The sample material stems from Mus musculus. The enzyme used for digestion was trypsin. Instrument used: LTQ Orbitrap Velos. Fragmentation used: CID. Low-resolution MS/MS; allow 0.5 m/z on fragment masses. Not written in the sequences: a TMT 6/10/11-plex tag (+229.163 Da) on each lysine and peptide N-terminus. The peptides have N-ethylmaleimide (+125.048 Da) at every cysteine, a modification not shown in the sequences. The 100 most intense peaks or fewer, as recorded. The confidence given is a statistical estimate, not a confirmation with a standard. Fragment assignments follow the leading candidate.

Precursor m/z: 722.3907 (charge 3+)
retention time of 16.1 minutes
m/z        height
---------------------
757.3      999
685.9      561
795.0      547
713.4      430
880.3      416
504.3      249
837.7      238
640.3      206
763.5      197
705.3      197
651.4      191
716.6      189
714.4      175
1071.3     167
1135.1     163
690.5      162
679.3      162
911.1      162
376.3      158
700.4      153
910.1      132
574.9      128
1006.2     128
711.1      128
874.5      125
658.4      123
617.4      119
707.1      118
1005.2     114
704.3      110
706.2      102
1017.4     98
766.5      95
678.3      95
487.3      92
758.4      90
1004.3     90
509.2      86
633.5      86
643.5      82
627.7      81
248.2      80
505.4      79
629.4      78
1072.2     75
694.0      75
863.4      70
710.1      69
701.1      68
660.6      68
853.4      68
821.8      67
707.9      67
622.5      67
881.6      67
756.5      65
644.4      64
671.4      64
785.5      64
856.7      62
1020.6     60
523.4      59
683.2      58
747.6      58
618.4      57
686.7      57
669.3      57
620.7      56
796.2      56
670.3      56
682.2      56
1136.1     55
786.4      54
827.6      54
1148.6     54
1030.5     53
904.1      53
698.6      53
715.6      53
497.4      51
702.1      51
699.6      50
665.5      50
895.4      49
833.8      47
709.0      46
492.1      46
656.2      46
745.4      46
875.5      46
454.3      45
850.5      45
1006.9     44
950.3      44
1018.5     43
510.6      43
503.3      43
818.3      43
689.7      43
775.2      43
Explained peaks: {"376.3": "y1", "523.4": "y2", "651.4": "y4", "766.5": "y5", "880.3": "y6", "1017.4": "y7", "658.4": "y10++", "763.5": "y12++", "911.1": "y15++", "503.3": "b3", "640.3": "b4", "850.5": "b6", "1020.6": "b8", "1148.6": "b9", "574.9": "b9++", "643.5": "b10++", "700.4": "b11++", "509.2": "y7++ or y12+++", "716.6": "parent-H2O+++", "1018.5": "y7 iso1"}
Shortlist:
1) DASHPLGLQHNDGAFK, confident, 99%
Mods: only the fixed ones
Chemical formula: C90[13C]8H151N25[15N]2O28
Precursor error: +3.3 ppm
Cleavages seen: 11 of 15
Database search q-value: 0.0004